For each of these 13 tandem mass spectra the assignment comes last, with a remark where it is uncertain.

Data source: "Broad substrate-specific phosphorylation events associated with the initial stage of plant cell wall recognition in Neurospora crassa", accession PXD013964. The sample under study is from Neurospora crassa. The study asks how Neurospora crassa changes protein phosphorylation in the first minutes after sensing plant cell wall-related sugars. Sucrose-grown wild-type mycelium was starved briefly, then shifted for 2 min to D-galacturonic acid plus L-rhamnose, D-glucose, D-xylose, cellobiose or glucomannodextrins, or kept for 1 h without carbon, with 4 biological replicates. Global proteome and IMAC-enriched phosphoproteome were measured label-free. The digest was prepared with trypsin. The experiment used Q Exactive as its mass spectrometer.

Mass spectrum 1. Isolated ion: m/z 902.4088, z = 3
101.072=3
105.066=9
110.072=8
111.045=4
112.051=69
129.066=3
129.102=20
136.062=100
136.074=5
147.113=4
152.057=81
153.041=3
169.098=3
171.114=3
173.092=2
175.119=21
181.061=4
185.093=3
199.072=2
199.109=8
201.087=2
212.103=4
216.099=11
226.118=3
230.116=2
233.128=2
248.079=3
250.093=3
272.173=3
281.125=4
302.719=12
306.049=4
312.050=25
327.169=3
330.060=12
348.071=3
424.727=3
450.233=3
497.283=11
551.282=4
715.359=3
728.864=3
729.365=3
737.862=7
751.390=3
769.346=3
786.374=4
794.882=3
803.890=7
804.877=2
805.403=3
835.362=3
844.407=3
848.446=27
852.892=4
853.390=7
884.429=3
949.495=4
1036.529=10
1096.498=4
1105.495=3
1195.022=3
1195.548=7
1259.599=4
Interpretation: TKDGAEIETSTPGGS(+79.97)GTSTPTVTSSTR
Match confidence: uncertain
Close rivals: TKDGAEIETSTPGGSGT(+79.97)STPTVTSSTR (outside chance); TKDGAEIETST(+79.97)PGGSGTSTPTVTSSTR (outside chance)
The doubt is over which residue is modified.
Fragment ions (top candidate):
| m/z | ion |
|---|---|
| 848.45 | y8 |
| 175.12 | y1 |
| 1036.53 | y10 |
| 737.86 | y16-H3PO4 2+ |
| 551.28 | y5 |
| 786.37 | b17-H3PO4 2+ |
| 949.50 | y9 |
| 844.41 | b8 |
| 715.36 | b7 |
| 450.23 | y4 |
| 327.17 | b3-H2O |
| 751.39 | y7 |
| 835.36 | b17 2+ |
| 424.73 | y8 2+ |
| 173.09 | b3 2+ |

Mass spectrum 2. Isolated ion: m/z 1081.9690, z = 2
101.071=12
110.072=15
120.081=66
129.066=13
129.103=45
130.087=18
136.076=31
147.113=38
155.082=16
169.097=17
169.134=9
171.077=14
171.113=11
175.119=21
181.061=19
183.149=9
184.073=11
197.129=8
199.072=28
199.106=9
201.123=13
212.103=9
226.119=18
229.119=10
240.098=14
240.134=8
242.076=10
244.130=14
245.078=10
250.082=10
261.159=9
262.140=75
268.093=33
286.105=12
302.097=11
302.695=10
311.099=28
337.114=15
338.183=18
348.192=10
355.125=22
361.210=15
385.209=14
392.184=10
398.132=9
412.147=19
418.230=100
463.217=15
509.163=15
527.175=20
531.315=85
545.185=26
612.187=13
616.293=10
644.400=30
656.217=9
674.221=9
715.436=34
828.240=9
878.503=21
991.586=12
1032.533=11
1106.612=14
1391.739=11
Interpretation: (+42.01)-SS(+79.97)SSGDEGDLDLYAILGVDK
Match confidence: uncertain
Close rivals: (+42.01)-S(+79.97)SSSGDEGDLDLYAILGVDK (outside chance); (+42.01)-SSS(+79.97)SGDEGDLDLYAILGVDK (outside chance); (+42.01)-SSSS(+79.97)GDEGDLDLYAILGVDK (outside chance)
The doubt is over which residue is modified.
Fragment ions (top candidate):
| m/z | ion |
|---|---|
| 418.23 | y4 |
| 531.32 | y5 |
| 262.14 | y2 |
| 129.10 | y1-H2O |
| 147.11 | y1 |
| 715.44 | y7 |
| 136.08 | imm. Y |
| 644.40 | y6 |
| 199.07 | b2-H3PO4 |
| 545.19 | b6-H3PO4 |
| 878.50 | y8 |
| 130.09 | y1-NH3 |
| 361.21 | y3 |
| 463.22 | internal-DLYA |
| 385.21 | internal-LGVD |
| 1106.61 | y10 |
| 244.13 | y2-H2O |
| 201.12 | internal-DL-CO |
| 991.59 | y9 |
| 286.11 | b3-H3PO4 |
| 171.11 | internal-LG |
| 1391.74 | y13 |
| 302.10 | internal-GDE |
| 229.12 | internal-DL |
| 348.19 | internal-LYA |
| 392.18 | internal-DLY |
| 245.08 | internal-DE |

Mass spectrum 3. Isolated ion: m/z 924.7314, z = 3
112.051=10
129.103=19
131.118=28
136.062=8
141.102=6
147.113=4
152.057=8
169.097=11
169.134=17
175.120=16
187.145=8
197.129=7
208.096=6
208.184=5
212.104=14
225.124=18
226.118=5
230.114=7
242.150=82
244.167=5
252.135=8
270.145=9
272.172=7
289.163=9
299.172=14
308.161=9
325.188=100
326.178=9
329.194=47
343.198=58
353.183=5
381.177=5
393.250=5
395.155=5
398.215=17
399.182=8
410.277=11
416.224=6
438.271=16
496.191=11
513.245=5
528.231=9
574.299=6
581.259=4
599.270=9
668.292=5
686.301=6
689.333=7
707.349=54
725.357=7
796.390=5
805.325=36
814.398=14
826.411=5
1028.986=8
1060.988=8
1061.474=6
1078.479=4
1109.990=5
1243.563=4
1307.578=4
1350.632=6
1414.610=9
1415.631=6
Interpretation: LQTIPATEEASKPSGM(+15.99)ET(+79.97)PPDS(+79.97)PGR
Match confidence: favoured
Close rivals: LQTIPATEEASKPS(+79.97)GM(+15.99)ETPPDS(+79.97)PGR (outside chance); LQTIPATEEAS(+79.97)KPSGM(+15.99)ETPPDS(+79.97)PGR (outside chance)
The doubt is over which residue is modified.
Fragment ions (top candidate):
| m/z | ion |
|---|---|
| 325.19 | b3-H2O |
| 242.15 | b2 |
| 343.20 | b3 |
| 707.35 | y7-H3PO4 |
| 329.19 | y3 |
| 805.33 | y7 |
| 225.12 | b2-NH3 |
| 398.22 | y4-H3PO4 |
| 175.12 | y1 |
| 438.27 | b4-H2O |
| 212.10 | internal-QT-H2O |
| 496.19 | y4 |
| 169.10 | internal-PA |
| 599.27 | internal-PATEEA |
| 270.15 | internal-PAT |
| 528.23 | internal-PATEE |
| 252.14 | internal-PAT-H2O |
| 230.11 | internal-QT |
| 141.10 | internal-PA-CO |
| 513.25 | y5-H3PO4 |

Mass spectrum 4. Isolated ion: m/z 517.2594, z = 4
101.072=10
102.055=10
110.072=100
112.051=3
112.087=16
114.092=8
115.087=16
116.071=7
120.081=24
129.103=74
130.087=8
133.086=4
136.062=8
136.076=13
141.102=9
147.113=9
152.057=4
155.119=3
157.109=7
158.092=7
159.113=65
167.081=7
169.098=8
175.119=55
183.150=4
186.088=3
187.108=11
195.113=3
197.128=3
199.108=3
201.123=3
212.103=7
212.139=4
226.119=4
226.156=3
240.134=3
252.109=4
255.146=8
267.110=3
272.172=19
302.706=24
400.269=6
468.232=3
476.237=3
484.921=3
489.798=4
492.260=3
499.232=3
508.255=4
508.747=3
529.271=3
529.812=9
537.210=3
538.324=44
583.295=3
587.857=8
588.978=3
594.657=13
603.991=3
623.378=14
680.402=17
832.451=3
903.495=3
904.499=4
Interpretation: SVS(+79.97)SEHNAVPPRVPEKPR
Match confidence: uncertain
Close rivals: SVSS(+79.97)EHNAVPPRVPEKPR (outside chance); S(+79.97)VSSEHNAVPPRVPEKPR (outside chance)
The doubt is over which residue is modified.
Fragment ions (top candidate):
| m/z | ion |
|---|---|
| 110.07 | imm. H |
| 159.11 | a2 |
| 175.12 | y1 |
| 538.32 | y9 2+ |
| 272.17 | y2 |
| 680.40 | y12 2+ |
| 112.09 | imm. R-NH3 |
| 623.38 | y11 2+ |
| 187.11 | b2 |
| 102.06 | imm. E |
| 529.81 | y9-NH3 2+ |
| 255.15 | y2-NH3 |
| 587.86 | y10 2+ |
| 169.10 | b2-H2O |
| 158.09 | y1-NH3 |
| 157.11 | y1-H2O |
| 400.27 | y3 |
| 489.80 | y8 2+ |
| 252.11 | internal-HN |
| 267.11 | internal-EH |
| 195.11 | internal-PP |
| 197.13 | internal-VP |
| 226.16 | internal-KP |
| 186.09 | internal-NA |

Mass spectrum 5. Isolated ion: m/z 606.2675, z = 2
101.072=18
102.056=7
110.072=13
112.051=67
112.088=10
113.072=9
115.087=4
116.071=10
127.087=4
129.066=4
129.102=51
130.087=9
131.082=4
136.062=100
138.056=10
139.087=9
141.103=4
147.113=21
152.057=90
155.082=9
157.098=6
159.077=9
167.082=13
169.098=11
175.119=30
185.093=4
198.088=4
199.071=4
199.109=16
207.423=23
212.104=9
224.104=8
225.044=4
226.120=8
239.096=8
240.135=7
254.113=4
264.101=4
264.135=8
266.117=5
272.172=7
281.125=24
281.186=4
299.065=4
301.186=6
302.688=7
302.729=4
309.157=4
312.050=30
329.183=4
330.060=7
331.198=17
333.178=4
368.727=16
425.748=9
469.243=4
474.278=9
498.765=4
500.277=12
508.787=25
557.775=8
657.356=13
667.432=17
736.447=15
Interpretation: ASQS(+79.97)TPNLADK
Match confidence: favoured
Close rivals: ASQST(+79.97)PNLADK (outside chance)
The doubt is over which residue is modified.
Fragment ions (top candidate):
| m/z | ion |
|---|---|
| 129.10 | y1-H2O |
| 147.11 | y1 |
| 101.07 | imm. Q |
| 657.36 | y6 |
| 159.08 | b2 |
| 130.09 | y1-NH3 |
| 131.08 | a2 |
| 333.18 | y3 |
| 329.18 | y6 2+ |

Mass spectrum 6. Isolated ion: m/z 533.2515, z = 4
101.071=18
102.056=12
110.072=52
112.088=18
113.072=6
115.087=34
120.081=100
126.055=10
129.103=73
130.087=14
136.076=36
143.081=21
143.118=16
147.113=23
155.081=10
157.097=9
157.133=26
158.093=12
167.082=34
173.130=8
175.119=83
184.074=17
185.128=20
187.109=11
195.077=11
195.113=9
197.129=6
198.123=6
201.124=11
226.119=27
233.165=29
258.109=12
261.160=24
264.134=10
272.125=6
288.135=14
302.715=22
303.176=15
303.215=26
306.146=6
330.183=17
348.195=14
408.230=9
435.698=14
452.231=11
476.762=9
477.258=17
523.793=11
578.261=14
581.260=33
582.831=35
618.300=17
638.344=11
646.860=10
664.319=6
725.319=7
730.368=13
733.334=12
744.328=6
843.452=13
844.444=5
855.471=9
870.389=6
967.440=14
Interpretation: LFFISPPPS(+79.97)PPHDWEQR
Match confidence: favoured
Close rivals: LFFIS(+79.97)PPPSPPHDWEQR (outside chance)
The doubt is over which residue is modified.
Fragment ions (top candidate):
| m/z | ion |
|---|---|
| 120.08 | imm. F |
| 175.12 | y1 |
| 110.07 | imm. H |
| 233.17 | a2 |
| 261.16 | b2 |
| 112.09 | imm. R-NH3 |
| 101.07 | imm. Q |
| 618.30 | y4 |
| 330.18 | internal-FIS-H2O |
| 303.18 | y2 |
| 435.70 | y6 2+ |
| 967.44 | y7 |
| 348.20 | internal-FIS |
| 102.06 | imm. E |
| 158.09 | y1-NH3 |
| 733.33 | y5 |
| 408.23 | b3 |
| 870.39 | y6 |
| 664.32 | y11-H3PO4 2+ |

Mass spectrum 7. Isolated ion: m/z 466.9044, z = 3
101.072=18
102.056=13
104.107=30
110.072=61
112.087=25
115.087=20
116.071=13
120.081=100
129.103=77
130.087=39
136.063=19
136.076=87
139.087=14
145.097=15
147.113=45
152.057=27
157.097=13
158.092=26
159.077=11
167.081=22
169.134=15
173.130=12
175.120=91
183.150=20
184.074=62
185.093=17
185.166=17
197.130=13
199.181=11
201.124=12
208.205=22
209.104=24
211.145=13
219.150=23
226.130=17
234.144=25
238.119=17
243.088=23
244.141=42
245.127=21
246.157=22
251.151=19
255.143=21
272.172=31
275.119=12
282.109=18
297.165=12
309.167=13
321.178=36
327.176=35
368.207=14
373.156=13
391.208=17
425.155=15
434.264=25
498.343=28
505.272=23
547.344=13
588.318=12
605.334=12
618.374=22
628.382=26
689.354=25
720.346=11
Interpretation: RST(+79.97)PGTTALLSSK
Match confidence: favoured
Close rivals: RS(+79.97)TPGTTALLSSK (outside chance)
The doubt is over which residue is modified.
Fragment ions (top candidate):
| m/z | ion |
|---|---|
| 129.10 | y1-H2O |
| 147.11 | y1 |
| 244.14 | b2 |
| 130.09 | y1-NH3 |
| 321.18 | y3 |
| 327.18 | b3-H3PO4 |
| 112.09 | imm. R-NH3 |
| 234.14 | y2 |
| 434.26 | y4 |
| 618.37 | y6 |
| 226.13 | b2-H2O |
| 425.16 | b3 |
| 547.34 | y5 |

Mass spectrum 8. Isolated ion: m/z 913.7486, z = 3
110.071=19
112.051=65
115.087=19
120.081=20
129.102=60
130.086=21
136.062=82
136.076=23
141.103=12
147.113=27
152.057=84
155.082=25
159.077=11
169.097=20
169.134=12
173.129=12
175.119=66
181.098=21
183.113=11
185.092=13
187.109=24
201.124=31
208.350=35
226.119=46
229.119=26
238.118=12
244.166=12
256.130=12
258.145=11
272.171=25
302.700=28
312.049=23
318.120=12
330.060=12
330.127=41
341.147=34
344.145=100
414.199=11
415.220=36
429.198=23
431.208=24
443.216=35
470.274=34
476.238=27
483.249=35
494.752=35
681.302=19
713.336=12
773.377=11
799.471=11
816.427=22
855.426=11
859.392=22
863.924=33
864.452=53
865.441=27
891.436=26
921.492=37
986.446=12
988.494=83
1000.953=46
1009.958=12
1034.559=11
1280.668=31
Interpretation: IDPQDATGKDVS(+79.97)DSELPGTSAVAEEK
Match confidence: outside chance
Close rivals: IDPQDAT(+79.97)GKDVSDSELPGTSAVAEEK (outside chance); IDPQDATGKDVSDS(+79.97)ELPGTSAVAEEK (outside chance)
The doubt is over which residue is modified.
Fragment ions (top candidate):
| m/z | ion |
|---|---|
| 988.49 | y10 |
| 129.10 | y1-H2O |
| 494.75 | y10 2+ |
| 201.12 | a2 |
| 147.11 | y1 |
| 476.24 | y4 |
| 229.12 | b2 |
| 891.44 | y9 |
| 130.09 | y1-NH3 |
| 258.15 | y2-H2O |

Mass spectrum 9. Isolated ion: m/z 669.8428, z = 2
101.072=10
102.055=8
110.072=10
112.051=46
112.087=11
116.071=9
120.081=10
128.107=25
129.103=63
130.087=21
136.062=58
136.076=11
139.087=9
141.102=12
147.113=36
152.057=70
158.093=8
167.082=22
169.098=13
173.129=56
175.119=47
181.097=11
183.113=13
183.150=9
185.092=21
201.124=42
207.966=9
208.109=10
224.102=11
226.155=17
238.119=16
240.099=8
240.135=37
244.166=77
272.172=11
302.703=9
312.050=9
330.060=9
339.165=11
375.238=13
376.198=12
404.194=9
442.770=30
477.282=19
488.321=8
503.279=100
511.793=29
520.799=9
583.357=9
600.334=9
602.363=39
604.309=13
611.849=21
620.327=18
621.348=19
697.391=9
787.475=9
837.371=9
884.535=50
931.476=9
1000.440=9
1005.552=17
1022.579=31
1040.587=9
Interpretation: VTSS(+79.97)PGKNLSIR
Match confidence: secure
Fragment ions:
| m/z | ion |
|---|---|
| 173.13 | a2 |
| 884.54 | y8 |
| 175.12 | y1 |
| 201.12 | b2 |
| 602.36 | y5 |
| 442.77 | y8 2+ |
| 477.28 | y9-H3PO4 2+ |
| 183.11 | b2-H2O |
| 375.24 | y3 |
| 112.09 | imm. R-NH3 |
| 1040.59 | y10-H3PO4 |
| 787.48 | y7 |
| 520.80 | y10-H3PO4 2+ |
| 158.09 | y1-NH3 |
| 488.32 | y4 |

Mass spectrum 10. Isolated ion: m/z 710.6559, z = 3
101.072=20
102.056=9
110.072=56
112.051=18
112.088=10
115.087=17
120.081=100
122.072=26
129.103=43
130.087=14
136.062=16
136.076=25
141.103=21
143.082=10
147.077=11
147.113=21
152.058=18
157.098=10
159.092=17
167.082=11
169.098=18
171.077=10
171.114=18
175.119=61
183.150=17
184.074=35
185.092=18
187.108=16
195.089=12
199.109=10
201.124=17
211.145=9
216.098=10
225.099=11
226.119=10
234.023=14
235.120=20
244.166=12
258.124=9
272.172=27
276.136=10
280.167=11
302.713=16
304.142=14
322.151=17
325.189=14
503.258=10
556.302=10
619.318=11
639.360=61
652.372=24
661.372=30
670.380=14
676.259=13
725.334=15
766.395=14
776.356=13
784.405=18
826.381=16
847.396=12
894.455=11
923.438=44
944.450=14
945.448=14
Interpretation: SPHPSLFQNTPTGS(+79.97)FYNR
Match confidence: probable
Fragment ions:
| m/z | ion |
|---|---|
| 120.08 | imm. F |
| 175.12 | y1 |
| 110.07 | imm. H |
| 923.44 | y8-H3PO4 |
| 136.08 | imm. Y |
| 101.07 | imm. Q |
| 185.09 | b2 |
| 322.15 | b3 |
| 826.38 | y7-H3PO4 |
| 725.33 | y6-H3PO4 |
| 304.14 | b3-H2O |
| 766.40 | b7 |
| 167.08 | b2-H2O |
| 619.32 | b6 |
| 894.46 | b8 |
| 503.26 | internal-LFQN |
| 112.09 | imm. R-NH3 |
| 157.10 | a2 |

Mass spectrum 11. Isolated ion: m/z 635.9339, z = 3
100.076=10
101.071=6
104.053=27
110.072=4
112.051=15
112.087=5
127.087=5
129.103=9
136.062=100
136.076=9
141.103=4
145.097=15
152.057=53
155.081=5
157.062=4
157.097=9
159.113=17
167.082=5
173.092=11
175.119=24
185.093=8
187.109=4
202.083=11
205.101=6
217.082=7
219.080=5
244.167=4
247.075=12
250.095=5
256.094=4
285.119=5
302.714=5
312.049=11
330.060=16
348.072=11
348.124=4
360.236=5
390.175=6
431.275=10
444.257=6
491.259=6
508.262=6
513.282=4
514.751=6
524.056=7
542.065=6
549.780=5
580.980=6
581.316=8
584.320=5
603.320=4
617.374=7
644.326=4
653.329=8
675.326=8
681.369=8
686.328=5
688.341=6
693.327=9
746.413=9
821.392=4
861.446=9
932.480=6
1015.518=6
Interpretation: ATMDTGDTT(+79.97)ADESVAGKR
Match confidence: probable
Fragment ions:
| m/z | ion |
|---|---|
| 104.05 | imm. M |
| 175.12 | y1 |
| 145.10 | a2 |
| 173.09 | b2 |
| 431.28 | y4 |
| 861.45 | y8 |
| 746.41 | y7 |
| 617.37 | y6 |
| 932.48 | y9 |
| 1015.52 | y10-H3PO4 |
| 508.26 | y10-H3PO4 2+ |
| 155.08 | b2-H2O |
| 360.24 | y3 |
| 112.09 | imm. R-NH3 |
| 348.12 | internal-TMD |

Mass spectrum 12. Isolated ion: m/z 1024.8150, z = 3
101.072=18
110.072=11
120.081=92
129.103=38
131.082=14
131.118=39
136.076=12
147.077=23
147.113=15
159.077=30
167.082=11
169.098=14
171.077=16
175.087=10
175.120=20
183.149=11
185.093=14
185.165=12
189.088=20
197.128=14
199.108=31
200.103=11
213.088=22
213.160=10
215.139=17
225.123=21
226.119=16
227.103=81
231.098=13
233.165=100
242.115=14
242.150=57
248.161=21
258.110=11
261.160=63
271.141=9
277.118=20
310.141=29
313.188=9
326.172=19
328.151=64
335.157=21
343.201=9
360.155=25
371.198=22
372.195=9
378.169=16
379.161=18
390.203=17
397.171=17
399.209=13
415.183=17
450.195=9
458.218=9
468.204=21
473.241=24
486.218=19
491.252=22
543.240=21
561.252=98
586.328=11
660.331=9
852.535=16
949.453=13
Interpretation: LFETLQAAIGATS(+79.97)PAHESHQAATVPETSAG
Match confidence: outside chance
Close rivals: LFETLQAAIGATSPAHES(+79.97)HQAATVPETSAG (outside chance); LFETLQAAIGATSPAHESHQAAT(+79.97)VPETSAG (outside chance); LFETLQAAIGAT(+79.97)SPAHESHQAATVPETSAG (outside chance)
The doubt is over which residue is modified.
Fragment ions (top candidate):
| m/z | ion |
|---|---|
| 233.17 | a2 |
| 561.25 | y6 |
| 120.08 | imm. F |
| 328.15 | internal-PET |
| 261.16 | b2 |
| 242.15 | internal-AIG |
| 310.14 | internal-PET-H2O |
| 360.16 | internal-FET-H2O |
| 473.24 | b4-H2O |
| 147.08 | y2 |
| 491.25 | b4 |
| 335.16 | y4 |
| 543.24 | y6-H2O |
| 486.22 | internal-PETSA |
| 326.17 | internal-VPE |
| 101.07 | imm. Q |
| 415.18 | internal-PETS |
| 390.20 | b3 |
| 378.17 | internal-FET |
| 110.07 | imm. H |
| 586.33 | b5-H2O |
| 343.20 | internal-TLQ |
| 313.19 | internal-LQA |
| 271.14 | internal-QAA |
| 372.20 | b3-H2O |

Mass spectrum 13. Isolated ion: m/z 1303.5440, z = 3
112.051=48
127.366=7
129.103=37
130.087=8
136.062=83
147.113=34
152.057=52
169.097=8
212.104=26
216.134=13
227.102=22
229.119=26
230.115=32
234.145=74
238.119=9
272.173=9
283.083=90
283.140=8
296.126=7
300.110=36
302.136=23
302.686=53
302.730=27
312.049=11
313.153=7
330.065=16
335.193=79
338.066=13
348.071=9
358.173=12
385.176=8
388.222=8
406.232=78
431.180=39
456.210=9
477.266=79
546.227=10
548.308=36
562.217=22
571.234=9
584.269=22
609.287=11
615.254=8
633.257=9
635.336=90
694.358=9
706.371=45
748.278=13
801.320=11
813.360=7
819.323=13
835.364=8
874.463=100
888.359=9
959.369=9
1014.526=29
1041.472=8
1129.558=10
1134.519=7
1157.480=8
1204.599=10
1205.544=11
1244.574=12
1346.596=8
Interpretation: SDVEMADASAAQT(+79.97)PAPESAAQTQQTDDAS(+79.97)PAASAAATSK
Match confidence: favoured
Close rivals: SDVEMADAS(+79.97)AAQTPAPESAAQTQQTDDAS(+79.97)PAASAAATSK (outside chance); SDVEMADASAAQTPAPESAAQTQQT(+79.97)DDAS(+79.97)PAASAAATSK (outside chance)
The doubt is over which residue is modified.
Fragment ions (top candidate):
| m/z | ion |
|---|---|
| 874.46 | y10 |
| 635.34 | y7 |
| 335.19 | y3 |
| 477.27 | y5 |
| 406.23 | y4 |
| 234.15 | y2 |
| 706.37 | y8 |
| 431.18 | b4 |
| 129.10 | y1-H2O |
| 548.31 | y6 |
| 147.11 | y1 |
| 230.12 | internal-QT |
| 1014.53 | y12-H3PO4 |
| 212.10 | internal-QT-H2O |
| 229.12 | internal-VE |
| 302.14 | b3 |
| 562.22 | b5 |
| 227.10 | internal-PE |
| 584.27 | internal-PESAAQ |
| 216.13 | y2-H2O |
| 819.32 | b8 |
| 748.28 | b7 |
| 1244.57 | y14-H3PO4 |
| 358.17 | internal-QTQ |
| 801.32 | b8-H2O |
| 1129.56 | y13-H3PO4 |
| 959.37 | b10-H2O |
| 633.26 | b6 |
| 456.21 | internal-PESAA |
| 1041.47 | y11 |
| 615.25 | b6-H2O |
| 130.09 | y1-NH3 |
| 388.22 | y4-H2O |
| 169.10 | internal-PA |